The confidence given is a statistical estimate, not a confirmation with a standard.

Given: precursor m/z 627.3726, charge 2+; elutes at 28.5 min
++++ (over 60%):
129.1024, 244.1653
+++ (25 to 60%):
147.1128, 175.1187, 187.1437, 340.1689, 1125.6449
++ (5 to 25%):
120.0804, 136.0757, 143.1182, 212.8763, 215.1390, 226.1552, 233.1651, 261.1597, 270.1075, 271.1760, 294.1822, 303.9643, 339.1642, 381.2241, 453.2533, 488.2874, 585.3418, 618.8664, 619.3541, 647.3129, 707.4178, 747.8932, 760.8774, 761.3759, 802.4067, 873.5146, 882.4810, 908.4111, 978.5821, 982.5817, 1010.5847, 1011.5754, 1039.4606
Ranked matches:
* KFGTINIVHPK (confidence 0.99)
Modifications: none
Chemical formula: C59H96N16O14
Monoisotopic mass: 1252.7292 Da
Precursor error: +1.2 ppm
Share of listed intensity explained: 49%
Cleavages seen: 6 of 10
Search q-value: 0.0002
Taxon: Homo sapiens
Order not fixed by the main ion series: G3-I5, N6-V8
Fragment annotation:
y1 +K	147.1128
y2 +P	244.1653
y3 +H	381.2241
y6 +NIV	707.4178
y9 +GTI	978.5821
y10 +F	1125.6449
b8	873.5146
b9 +H	1010.5847
y1-H2O	129.1024
y2-H2O	226.1552
a9	982.5817
precursor-NH3++	618.8664
F immonium	120.0804

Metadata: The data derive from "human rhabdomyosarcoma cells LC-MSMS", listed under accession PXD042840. The biological material was derived from Homo sapiens. Sample details: run type: blank. Enzyme used for proteolysis: trypsin. Which instrument and fragmentation? Q Exactive HF and HCD.